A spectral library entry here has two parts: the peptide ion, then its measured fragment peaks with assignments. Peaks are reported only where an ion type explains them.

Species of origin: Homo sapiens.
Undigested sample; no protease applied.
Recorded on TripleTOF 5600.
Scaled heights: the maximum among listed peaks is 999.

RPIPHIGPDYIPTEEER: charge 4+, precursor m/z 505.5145
367.245   90 [b3]
562.241   125 [y4]
573.356   111 [a5]
601.352   309 [b5]
663.287   163 [y5]
686.441   96 [a6]
714.442   91 [b6]
729.402   147 [b13^2]
742.334   134 [y6-H2O]
760.356   999 [y6]
771.490   114 [b7]
983.554   653 [b9]
1118.614   238 [a10]
1146.622   741 [b10]
1231.697   92 [a11]
1259.693   310 [b11]
How sure: 0.99